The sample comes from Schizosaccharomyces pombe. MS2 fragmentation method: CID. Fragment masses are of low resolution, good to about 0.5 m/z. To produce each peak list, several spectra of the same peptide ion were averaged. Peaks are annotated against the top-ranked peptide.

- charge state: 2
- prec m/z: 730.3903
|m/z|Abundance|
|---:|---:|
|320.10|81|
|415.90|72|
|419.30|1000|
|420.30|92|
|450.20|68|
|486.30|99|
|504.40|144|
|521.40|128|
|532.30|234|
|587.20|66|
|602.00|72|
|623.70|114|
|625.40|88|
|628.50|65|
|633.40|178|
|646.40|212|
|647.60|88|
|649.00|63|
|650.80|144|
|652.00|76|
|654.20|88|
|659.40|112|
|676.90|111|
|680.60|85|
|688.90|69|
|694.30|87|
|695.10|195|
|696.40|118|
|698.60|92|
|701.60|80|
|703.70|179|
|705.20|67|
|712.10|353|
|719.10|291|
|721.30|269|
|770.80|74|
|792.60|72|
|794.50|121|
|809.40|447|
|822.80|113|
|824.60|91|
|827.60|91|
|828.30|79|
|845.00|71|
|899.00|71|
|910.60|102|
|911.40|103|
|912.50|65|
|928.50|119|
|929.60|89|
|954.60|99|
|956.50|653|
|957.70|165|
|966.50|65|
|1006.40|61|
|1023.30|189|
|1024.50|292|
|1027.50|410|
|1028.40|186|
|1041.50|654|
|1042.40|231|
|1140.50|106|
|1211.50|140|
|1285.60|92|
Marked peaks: [(419.30, "y3 +PFR"), (532.30, "y4 +L"), (646.40, "y5 +N"), (809.40, "y6 +Y"), (956.50, "y7 +F"), (1027.50, "y8 +A"), (1140.50, "y9 +L"), (1211.50, "y10 +A"), (320.10, "b3 +TFA"), (504.40, "b5 +LA"), (928.50, "b8 +FYN"), (1041.50, "b9 +L"), (1285.60, "b11 +PF"), (486.30, "b5-H2O"), (633.40, "b6-H2O"), (911.40, "b8-NH3"), (1024.50, "b9-NH3"), (721.30, "prec-H2O(2+)"), (420.30, "y3 iso1"), (647.60, "y5 iso1"), (912.50, "b8-NH3 iso1"), (929.60, "b8 iso1"), (1028.40, "y8 iso1"), (1042.40, "b9 iso1")]
Best candidate: TFALAFYNLPFR
Match confidence: secure
Modifications: none; Calculated monoisotopic mass: 1458.7660 Da; Organism: Schizosaccharomyces pombe